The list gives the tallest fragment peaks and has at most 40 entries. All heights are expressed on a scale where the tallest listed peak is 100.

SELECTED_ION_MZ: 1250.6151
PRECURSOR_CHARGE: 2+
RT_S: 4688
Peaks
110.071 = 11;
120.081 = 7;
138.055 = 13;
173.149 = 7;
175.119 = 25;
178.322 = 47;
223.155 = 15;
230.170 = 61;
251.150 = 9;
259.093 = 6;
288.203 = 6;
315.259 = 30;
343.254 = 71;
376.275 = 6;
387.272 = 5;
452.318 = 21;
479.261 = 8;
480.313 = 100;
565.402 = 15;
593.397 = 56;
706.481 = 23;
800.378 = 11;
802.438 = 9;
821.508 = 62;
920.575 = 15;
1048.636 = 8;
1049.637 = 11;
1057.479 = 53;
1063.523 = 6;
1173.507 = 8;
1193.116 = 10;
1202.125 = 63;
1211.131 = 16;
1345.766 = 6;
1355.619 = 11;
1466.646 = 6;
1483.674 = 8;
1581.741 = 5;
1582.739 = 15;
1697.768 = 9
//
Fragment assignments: 175.119 = y1 +R; 288.203 = y2 +L; 387.272 = y3 +V; 800.378 = y6 +YTC(mmts); 1057.479 = y9 +AGE; 343.254 = b1 +(tmt)-L; 480.313 = b2 +H; 593.397 = b3 +I; 706.481 = b4 +I; 821.508 = b5 +D; 920.575 = b6 +V; 1048.636 = b7 +Q; 1581.741 = y14-98; 1345.766 = b10-98; 315.259 = a1; 452.318 = a2; 565.402 = a3; 223.155 = internal HI-28; 251.150 = internal HI; 479.261 = internal HIID; 110.071 = H immonium; 230.170 = intact tag
Ranked matches: {"(tmt)-LHIIDVQLS(ph)DAGEYTC(mmts)VLR": 0.99}
Modified residues: a TMT 6/10/11-plex tag on the N-terminus, phosphorylation on S9 and methylthio (MMTS) blocking on C16
Molecular formula: C103[13C]4H176N26[15N]O35PS2
Bond coverage: 12 of 18
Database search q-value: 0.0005
Taxon: Mus musculus
Measured neutral mass: 2499.216 Da

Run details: In terms of species, the sample is from Mus musculus. Conditions of this sample: strain: C57BL/6J; material: quadriceps muscle; extract: TiO2 phosphopeptide enrichment (acetyl-lysine flow-through); sex: male; mixed groups: young, aged, aged + Corylin, pooled reference. Digest: trypsin. The peptides were measured on Orbitrap Fusion Lumos.